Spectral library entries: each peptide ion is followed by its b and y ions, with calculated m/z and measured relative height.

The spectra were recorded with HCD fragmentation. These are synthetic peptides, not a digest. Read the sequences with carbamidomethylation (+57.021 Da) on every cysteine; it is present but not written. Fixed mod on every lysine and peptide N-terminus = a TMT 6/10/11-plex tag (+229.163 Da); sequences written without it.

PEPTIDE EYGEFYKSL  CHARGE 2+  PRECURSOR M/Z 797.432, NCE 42
359.213   100% "b1", 522.276   28% "b2", 576.392   26% "y3", 579.298   23% "b3", 688.369   7% "b7++"
708.340   70% "b4", 731.885   2% "b8++", 739.455   18% "y4", 855.409   33% "b5", 886.524   12% "y5"
1015.566   2% "y6", 1018.472   16% "b6", 1072.588   8% "y7", 1235.651   8% "y8"

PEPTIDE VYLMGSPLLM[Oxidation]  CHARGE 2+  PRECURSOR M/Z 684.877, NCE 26
166.053   52% "y1", 279.137   57% "y2", 329.239   3% "b1", 392.221   2% "y3", 489.274   59% "y4"
492.302   4% "b2", 576.306   2% "y5", 605.386   10% "b3", 633.328   1% "y6", 736.427   15% "b4"
793.448   14% "b5", 880.480   100% "b6", 977.533   1% "b7", 1090.617   89% "b8", 1203.701   43% "b9"

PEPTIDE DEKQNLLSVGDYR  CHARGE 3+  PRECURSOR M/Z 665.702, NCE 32
175.119   7% "y1", 338.182   100% "y2", 416.252   7% "b3++", 480.282   7% "b4++", 510.231   2% "y4"
537.303   26% "b5++", 593.845   29% "b6++", 609.299   2% "y5", 650.387   26% "b7++", 693.903   14% "b8++"
696.331   10% "y6", 743.438   3% "b9++", 771.948   2% "b10++", 809.415   7% "y7", 829.462   57% "b11++"
910.993   2% "b12++", 922.499   3% "y8", 1036.542   2% "y9", 1073.599   1% "b5", 1164.601   1% "y10"

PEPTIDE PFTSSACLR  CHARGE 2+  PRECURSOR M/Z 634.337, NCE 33
175.119   100% "y1", 288.203   11% "y2", 474.291   28% "b2", 575.339   19% "b3", 606.303   12% "y5"
662.371   11% "b4", 693.335   23% "y6", 749.403   21% "b5", 794.383   24% "y7", 820.440   41% "b6"
941.451   19% "y8", 980.471   41% "b7", 1093.555   22% "b8"

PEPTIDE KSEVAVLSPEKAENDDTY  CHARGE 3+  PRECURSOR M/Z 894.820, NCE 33
182.081   4% "y1", 283.129   6% "y2", 294.218   2% "b1++", 337.734   1% "b2++", 402.255   23% "b3++"
451.789   25% "b4++", 487.308   92% "b5++", 536.842   100% "b6++", 587.428   4% "b1", 593.384   61% "b7++"
636.900   41% "b8++", 705.833   7% "y10++", 749.349   2% "y11++", 749.948   1% "b10++", 803.503   4% "b3"
902.571   5% "b4", 928.577   4% "b11++", 964.095   3% "b12++", 973.608   11% "b5", 1028.616   4% "b13++"
1072.677   10% "b6", 1085.638   1% "b14++", 1143.151   2% "b15++", 1184.563   3% "y8", 1200.665   3% "b16++"
1272.793   4% "b8", 1313.606   2% "y9", 1410.659   11% "y10", 1497.691   6% "y11", 1610.775   2% "y12"

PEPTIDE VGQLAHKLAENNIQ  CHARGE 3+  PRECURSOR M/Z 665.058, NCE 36
147.076   98% "y1", 260.160   30% "y2", 329.239   18% "b1", 386.260   11% "b2", 418.253   45% "b6++"
514.319   59% "b3", 596.882   100% "b7++", 627.403   43% "b4", 653.424   48% "b8++", 688.943   34% "b9++"
698.440   55% "b5", 753.464   30% "b10++", 810.485   32% "b11++", 835.499   7% "b6", 867.507   89% "b12++"
924.049   5% "b13++", 1158.668   2% "y8"